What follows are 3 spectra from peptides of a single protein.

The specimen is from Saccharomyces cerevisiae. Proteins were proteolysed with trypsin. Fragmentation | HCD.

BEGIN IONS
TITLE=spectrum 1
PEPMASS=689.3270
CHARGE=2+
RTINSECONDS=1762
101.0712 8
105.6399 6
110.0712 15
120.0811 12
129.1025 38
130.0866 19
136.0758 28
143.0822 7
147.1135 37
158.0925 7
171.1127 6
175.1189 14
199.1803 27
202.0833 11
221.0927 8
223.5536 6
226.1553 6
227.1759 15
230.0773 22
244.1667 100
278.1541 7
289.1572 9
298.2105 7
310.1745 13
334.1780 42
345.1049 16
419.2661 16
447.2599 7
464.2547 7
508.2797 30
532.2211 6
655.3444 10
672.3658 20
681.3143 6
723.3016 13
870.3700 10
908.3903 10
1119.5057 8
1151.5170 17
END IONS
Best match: NDDLQHFPTYK
Match probability: 99%
Ions assigned:
129.10  y1-H2O
147.11  y1
508.28  y4
136.08  immonium Y
230.08  b2
130.09  y1-NH3
345.10  b3
110.07  immonium H
310.17  y2
723.30  b6
120.08  immonium F
202.08  a2
655.34  y5
870.37  b7
101.07  immonium Q

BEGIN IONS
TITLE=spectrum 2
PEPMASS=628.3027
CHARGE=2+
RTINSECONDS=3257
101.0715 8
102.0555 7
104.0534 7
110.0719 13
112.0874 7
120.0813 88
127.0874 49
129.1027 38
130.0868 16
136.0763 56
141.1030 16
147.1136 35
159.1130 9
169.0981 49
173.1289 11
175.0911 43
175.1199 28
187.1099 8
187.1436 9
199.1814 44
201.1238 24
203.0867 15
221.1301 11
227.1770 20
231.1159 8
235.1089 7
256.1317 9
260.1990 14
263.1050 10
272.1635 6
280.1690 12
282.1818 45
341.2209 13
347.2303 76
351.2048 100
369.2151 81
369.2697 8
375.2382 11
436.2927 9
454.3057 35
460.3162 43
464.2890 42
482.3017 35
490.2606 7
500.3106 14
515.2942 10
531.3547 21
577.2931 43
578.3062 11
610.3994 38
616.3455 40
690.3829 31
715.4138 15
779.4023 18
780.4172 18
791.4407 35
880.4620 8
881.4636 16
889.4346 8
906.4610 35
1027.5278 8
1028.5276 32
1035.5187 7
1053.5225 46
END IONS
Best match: AMFDTISDSIR
Match probability: 90%
Ions assigned:
120.08  immonium F
1053.52  y9
577.29  y5
175.09  a2
791.44  y7
906.46  y8
690.38  y6
175.12  y1
203.09  b2
375.24  y3
889.43  y8-NH3
1035.52  y9-H2O
104.05  immonium M
112.09  immonium R-NH3
490.26  y4

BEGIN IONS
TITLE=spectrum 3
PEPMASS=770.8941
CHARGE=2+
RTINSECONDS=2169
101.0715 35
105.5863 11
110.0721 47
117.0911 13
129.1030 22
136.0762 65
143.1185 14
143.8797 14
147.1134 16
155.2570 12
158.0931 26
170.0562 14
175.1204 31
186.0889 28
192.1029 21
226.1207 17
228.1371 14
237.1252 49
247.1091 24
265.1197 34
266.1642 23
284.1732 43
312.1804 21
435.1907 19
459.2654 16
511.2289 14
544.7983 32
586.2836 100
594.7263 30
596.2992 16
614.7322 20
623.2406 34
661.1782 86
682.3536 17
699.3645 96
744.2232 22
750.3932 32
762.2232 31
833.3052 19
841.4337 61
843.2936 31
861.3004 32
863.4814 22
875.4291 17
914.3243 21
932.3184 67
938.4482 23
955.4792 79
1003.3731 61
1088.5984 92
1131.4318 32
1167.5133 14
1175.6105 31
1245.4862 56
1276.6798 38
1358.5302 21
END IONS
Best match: YTTSPQLYQGLNR
Match probability: 99%
Ions assigned:
1088.60  y9
136.08  immonium Y
237.13  a2
1276.68  y11
101.07  immonium Q
265.12  b2
750.39  y6
544.80  y9++
1175.61  y10
175.12  y1
158.09  y1-NH3
247.11  b2-H2O
863.48  y7
435.19  b4-H2O
459.27  y4

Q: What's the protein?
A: tRNA-splicing endonuclease subunit SEN54 (SEN54, Q02825).

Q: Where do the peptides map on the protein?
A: AMFDTISDSIR (73-83), YTTSPQLYQGLNR (250-262), NDDLQHFPTYK (322-332).

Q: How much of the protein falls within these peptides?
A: covered=35; length=467 residues; coverage=7%